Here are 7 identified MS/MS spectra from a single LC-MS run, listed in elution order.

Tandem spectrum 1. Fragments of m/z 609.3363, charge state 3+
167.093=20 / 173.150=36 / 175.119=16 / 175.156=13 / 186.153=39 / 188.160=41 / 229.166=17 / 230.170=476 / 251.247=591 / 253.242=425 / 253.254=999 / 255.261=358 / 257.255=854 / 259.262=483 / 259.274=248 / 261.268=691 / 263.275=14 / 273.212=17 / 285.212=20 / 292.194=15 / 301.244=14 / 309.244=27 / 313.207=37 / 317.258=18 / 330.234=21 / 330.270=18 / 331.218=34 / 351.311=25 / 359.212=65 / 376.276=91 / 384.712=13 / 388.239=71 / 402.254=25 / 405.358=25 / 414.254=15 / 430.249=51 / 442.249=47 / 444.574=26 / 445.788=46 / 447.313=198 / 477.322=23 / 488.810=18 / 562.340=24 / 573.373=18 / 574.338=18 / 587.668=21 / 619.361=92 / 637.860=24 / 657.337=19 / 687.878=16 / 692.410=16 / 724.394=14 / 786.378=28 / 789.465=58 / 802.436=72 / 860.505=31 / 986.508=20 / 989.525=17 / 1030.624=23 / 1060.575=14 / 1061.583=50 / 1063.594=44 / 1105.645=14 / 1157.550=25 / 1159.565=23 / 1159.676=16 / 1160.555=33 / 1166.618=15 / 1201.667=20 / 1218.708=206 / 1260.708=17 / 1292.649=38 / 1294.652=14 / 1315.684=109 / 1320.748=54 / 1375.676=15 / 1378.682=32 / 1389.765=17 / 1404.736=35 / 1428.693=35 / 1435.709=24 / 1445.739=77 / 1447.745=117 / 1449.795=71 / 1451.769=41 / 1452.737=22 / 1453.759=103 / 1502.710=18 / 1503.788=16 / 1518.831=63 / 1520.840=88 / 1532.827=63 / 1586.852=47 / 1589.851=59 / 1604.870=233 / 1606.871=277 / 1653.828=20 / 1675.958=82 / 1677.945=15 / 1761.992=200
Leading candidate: [TMT6plex]-M[Oxidation]ETNEK[TMT6plex]GDAK[TMT6plex]
P(correct): 90%
Annotated peaks:
| m/z | ion |
|---|---|
| 230.170 | whole tag |
| 447.313 | y2 |
| 1315.684 | b8-CH4SO |
| 619.361 | y4 |
| 376.276 | y1 |
| 1449.795 | y9 |
| 1320.748 | y8 |
| 442.249 | b2-CH4SO |
| 786.378 | b5-CH4SO |
| 562.340 | y3 |
| 657.337 | b4-CH4SO |
| 488.810 | y5²⁺ |

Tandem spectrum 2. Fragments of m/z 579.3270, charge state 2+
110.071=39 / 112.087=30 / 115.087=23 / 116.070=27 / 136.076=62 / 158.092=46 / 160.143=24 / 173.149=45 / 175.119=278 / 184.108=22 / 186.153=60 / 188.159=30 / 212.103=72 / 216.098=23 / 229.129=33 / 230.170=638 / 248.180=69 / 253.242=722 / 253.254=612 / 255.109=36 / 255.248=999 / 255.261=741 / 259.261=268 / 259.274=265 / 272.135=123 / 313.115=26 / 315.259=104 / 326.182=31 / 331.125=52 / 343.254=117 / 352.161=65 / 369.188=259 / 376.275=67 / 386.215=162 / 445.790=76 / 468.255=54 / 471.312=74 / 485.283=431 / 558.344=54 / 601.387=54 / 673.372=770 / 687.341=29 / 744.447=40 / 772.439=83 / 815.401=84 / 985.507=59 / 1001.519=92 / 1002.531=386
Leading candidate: [TMT6plex]-LQSDVPNR
P(correct): 99%
Annotated peaks:
| m/z | ion |
|---|---|
| 673.372 | b4 |
| 230.170 | whole tag |
| 485.283 | y4 |
| 175.119 | y1 |
| 369.188 | y3-NH3 |
| 386.215 | y3 |
| 272.135 | y2-NH3 |
| 343.254 | b1 |
| 315.259 | a1 |
| 815.401 | y7 |
| 772.439 | b5 |
| 471.312 | b2 |
| 468.255 | y4-NH3 |
| 558.344 | b3 |
| 331.125 | internal QSD |
| 158.092 | y1-NH3 |
| 744.447 | a5 |
| 112.087 | Imm-R-NH3 |
| 687.341 | y6 |
| 313.115 | internal QSD-H2O |

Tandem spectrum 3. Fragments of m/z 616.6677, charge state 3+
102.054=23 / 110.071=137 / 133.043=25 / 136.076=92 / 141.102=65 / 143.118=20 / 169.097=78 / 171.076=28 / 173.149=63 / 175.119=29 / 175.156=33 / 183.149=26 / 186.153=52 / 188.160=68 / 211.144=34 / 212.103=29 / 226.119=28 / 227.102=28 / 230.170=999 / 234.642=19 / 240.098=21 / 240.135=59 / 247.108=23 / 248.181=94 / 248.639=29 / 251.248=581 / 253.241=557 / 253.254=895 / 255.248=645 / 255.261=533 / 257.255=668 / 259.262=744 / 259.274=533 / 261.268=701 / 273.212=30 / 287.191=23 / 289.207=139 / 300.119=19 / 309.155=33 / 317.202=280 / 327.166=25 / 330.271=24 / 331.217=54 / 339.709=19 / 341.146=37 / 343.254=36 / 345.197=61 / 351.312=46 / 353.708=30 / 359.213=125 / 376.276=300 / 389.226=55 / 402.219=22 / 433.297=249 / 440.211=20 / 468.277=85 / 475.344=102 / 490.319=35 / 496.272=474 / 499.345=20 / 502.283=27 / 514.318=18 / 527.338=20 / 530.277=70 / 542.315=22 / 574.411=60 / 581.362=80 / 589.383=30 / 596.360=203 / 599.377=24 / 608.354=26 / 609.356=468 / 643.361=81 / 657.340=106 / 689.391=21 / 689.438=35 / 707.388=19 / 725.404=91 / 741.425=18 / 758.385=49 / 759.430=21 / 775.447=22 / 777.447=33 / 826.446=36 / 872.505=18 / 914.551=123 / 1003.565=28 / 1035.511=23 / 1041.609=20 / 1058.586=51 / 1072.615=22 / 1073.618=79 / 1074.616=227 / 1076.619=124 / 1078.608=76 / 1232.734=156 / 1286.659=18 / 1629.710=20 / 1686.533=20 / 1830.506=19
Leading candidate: [TMT6plex]-EHLPAASSTEYGK[TMT6plex]
P(correct): 99%
Annotated peaks:
| m/z | ion |
|---|---|
| 230.170 | whole tag |
| 496.272 | b2 |
| 609.356 | b3 |
| 376.276 | y1 |
| 433.297 | y2 |
| 596.360 | y3 |
| 110.071 | Imm-H |
| 359.213 | b1 |
| 136.076 | Imm-Y |
| 725.404 | y4 |
| 468.277 | a2 |
| 581.362 | a3 |
| 240.135 | internal PAA |
| 389.226 | b5²⁺ |
| 331.217 | a1 |
| 826.446 | y5 |
| 777.447 | b5 |
| 353.708 | b4²⁺ |
| 248.639 | b2²⁺ |
| 327.166 | internal PAAS |
| 102.054 | Imm-E |
| 759.430 | b5-H2O |
| 707.388 | y4-H2O |

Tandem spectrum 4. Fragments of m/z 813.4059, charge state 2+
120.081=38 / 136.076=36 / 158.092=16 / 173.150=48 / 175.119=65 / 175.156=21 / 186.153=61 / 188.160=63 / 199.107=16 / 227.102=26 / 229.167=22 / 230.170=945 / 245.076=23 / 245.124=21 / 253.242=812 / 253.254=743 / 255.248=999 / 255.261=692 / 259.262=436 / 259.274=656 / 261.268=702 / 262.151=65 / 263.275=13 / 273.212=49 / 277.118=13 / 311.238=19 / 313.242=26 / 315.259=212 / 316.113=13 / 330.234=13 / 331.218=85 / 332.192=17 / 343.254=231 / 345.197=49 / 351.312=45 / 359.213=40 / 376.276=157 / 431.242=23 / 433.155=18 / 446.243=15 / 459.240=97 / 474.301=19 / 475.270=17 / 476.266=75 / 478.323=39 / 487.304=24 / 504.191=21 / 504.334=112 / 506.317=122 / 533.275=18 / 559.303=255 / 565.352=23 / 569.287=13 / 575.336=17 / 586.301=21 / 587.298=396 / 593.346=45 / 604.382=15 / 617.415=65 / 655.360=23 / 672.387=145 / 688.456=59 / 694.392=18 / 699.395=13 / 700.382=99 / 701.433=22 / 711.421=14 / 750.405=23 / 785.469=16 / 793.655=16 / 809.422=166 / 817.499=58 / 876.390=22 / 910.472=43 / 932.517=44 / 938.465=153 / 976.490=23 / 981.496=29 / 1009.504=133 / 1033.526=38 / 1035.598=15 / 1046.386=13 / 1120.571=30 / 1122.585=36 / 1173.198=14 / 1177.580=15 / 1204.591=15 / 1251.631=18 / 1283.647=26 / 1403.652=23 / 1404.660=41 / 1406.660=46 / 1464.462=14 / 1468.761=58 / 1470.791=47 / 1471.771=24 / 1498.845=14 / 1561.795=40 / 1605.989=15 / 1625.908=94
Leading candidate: [TMT6plex]-EM[Oxidation]SGPEFELVSR
P(correct): 90%
Annotated peaks:
| m/z | ion |
|---|---|
| 230.170 | whole tag |
| 331.218 | a1 |
| 262.151 | y2 |
| 175.119 | y1 |
| 359.213 | b1 |
| 1033.526 | y9 |
| 120.081 | Imm-F |
| 1120.571 | y10 |
| 976.490 | y8 |
| 750.405 | y6 |
| 876.390 | b6 |
| 586.301 | b4-CH4SO |
| 245.124 | y2-NH3 |
| 474.301 | y4 |
| 158.092 | y1-NH3 |
Probably co-isolated: [TMT6plex]-LYSTDEALQK[TMT6plex] (2+, m/z 813.46): y1 376.276, y2 504.334, b2 506.317, b3 593.346, y3 617.415, y4 688.456, b4 694.392, b5 809.422, y5 817.499, y6 932.517, b6 938.465, b7 1009.504, b8 1122.585

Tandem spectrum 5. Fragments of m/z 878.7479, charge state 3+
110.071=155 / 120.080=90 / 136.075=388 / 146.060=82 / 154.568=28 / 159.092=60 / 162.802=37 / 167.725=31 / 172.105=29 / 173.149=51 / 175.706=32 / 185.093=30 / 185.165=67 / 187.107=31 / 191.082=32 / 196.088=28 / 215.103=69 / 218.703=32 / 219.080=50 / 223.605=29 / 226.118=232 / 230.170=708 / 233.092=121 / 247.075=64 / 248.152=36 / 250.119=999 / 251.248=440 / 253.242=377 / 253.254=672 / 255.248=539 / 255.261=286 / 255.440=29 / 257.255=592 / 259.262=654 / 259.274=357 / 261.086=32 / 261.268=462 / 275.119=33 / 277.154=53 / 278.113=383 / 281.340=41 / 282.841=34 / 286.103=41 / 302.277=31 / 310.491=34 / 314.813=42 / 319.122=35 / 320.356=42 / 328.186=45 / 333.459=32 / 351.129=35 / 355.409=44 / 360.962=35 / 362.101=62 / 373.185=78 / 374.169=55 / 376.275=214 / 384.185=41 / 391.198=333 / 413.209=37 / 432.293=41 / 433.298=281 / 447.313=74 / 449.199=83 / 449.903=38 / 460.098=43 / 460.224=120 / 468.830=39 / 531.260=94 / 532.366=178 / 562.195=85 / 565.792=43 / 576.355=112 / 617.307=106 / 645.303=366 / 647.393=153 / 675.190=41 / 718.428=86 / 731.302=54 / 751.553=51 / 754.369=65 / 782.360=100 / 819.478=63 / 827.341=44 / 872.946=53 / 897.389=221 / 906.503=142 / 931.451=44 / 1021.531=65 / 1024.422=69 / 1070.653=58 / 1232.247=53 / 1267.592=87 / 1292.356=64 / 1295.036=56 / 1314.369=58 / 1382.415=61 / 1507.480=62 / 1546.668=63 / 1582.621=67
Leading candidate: [TMT6plex]-DDANHDPQWSFEQC[Carbamidomethyl]VEAK[TMT6plex]
P(correct): 90%
Annotated peaks:
| m/z | ion |
|---|---|
| 230.170 | whole tag |
| 645.303 | b4 |
| 897.389 | b6 |
| 376.275 | y1 |
| 110.071 | Imm-H |
| 460.224 | b2 |
| 576.355 | y3 |
| 617.307 | a4 |
| 782.360 | b5 |
| 531.260 | b3 |
| 120.080 | Imm-F |
| 449.199 | b6²⁺ |
| 447.313 | y2 |
| 754.369 | a5 |
| 159.092 | Imm-W |

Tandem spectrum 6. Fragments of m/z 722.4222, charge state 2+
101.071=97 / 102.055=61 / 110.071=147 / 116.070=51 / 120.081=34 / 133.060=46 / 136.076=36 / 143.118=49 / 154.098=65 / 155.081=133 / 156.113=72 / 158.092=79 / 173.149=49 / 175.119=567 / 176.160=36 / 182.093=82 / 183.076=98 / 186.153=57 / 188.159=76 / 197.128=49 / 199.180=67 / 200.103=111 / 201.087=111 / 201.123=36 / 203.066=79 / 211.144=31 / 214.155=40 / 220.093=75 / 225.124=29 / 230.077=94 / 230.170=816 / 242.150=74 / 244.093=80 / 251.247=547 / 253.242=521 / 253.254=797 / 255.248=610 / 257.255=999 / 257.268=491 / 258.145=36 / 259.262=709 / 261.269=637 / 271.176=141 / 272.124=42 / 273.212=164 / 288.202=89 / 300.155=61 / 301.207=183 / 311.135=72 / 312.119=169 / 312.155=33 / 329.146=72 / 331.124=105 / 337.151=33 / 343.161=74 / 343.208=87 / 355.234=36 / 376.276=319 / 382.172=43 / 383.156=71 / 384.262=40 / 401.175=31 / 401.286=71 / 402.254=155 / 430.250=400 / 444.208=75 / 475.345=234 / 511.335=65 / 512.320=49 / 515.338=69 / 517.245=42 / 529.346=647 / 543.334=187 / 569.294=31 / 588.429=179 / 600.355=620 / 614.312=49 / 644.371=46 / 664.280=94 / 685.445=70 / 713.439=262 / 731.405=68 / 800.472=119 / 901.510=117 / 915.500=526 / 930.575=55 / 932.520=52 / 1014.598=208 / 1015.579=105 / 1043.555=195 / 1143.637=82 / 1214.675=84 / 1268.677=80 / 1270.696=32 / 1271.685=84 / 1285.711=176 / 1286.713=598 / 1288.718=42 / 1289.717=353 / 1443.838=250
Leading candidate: [TMT6plex]-AELGISDQLIR
P(correct): 99%
Annotated peaks:
| m/z | ion |
|---|---|
| 230.170 | whole tag |
| 529.346 | y4 |
| 600.355 | b4 |
| 175.119 | y1 |
| 915.500 | b7 |
| 430.250 | b2 |
| 713.439 | b5 |
| 1443.838 | precursor |
| 1014.598 | y9 |
| 1043.555 | b8 |
| 543.334 | b3 |
| 301.207 | b1 |
| 273.212 | a1 |
| 402.254 | a2 |
| 271.176 | y2-NH3 |
| 800.472 | b6 |
| 901.510 | y8 |
| 331.124 | internal SDQ |
| 101.071 | Imm-Q |
| 288.202 | y2 |
| 1143.637 | y10 |
| 158.092 | y1-NH3 |
| 444.208 | internal ISDQ |
| 401.286 | y3 |
| 685.445 | a5 |
| 515.338 | a3 |
| 731.405 | y6 |
| 511.335 | y4-H2O |
| 102.055 | Imm-E |
| 300.155 | internal ELG |
| 512.320 | y4-NH3 |
| 644.371 | y5 |
| 384.262 | y3-NH3 |
| 258.145 | internal GIS |
| 355.234 | internal QLI |

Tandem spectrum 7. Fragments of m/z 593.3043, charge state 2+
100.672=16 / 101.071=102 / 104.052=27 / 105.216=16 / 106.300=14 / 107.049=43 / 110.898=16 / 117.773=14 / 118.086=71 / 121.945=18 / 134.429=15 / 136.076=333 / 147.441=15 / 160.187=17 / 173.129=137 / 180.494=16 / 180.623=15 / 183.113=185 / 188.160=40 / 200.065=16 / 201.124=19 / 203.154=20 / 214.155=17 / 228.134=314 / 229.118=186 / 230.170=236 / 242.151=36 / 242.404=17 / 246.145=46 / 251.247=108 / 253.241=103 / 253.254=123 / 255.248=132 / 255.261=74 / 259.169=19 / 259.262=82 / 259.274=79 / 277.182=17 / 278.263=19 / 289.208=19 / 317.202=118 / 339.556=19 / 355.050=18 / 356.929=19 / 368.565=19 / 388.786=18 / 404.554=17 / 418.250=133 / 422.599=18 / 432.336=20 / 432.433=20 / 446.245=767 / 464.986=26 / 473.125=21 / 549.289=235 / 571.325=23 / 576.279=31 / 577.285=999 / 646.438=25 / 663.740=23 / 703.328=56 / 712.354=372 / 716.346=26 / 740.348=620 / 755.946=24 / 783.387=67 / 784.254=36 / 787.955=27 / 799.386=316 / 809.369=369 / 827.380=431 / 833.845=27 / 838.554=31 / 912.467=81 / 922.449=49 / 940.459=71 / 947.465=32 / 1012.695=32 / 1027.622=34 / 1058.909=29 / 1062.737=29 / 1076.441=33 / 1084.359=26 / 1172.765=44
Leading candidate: [TMT6plex]-SEMYSLQV
P(correct): 99%
Annotated peaks:
| m/z | ion |
|---|---|
| 577.285 | b3 |
| 446.245 | b2 |
| 740.348 | b4 |
| 827.380 | b5 |
| 712.354 | a4 |
| 809.369 | b5-H2O |
| 136.076 | Imm-Y |
| 799.386 | a5 |
| 228.134 | y2-H2O |
| 230.170 | whole tag |
| 549.289 | a3 |
| 229.118 | y2-NH3 |
| 183.113 | internal SL-H2O |
| 173.129 | internal SL-CO |
| 418.250 | a2 |
| 317.202 | b1 |
| 101.071 | Imm-Q |
| 912.467 | a6 |
| 118.086 | y1 |
| 940.459 | b6 |
| 922.449 | b6-H2O |
| 246.145 | y2 |
| 242.151 | internal LQ |
| 104.052 | Imm-M |
| 201.124 | internal SL |
| 289.208 | a1 |
| 214.155 | internal LQ-CO |

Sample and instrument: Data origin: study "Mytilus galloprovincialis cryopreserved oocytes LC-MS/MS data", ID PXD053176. Species of origin: Mytilus galloprovincialis. Conditions of this sample: material: oocytes; multiplexed conditions: seawater control, DMSO 1.5 M, ethylene glycol 1.5 M, each cryoprotectant with flash freezing or monitored slow freezing; fraction: 3. Proteins were cut into peptides with trypsin. Instrument for these spectra: LTQ Orbitrap Elite.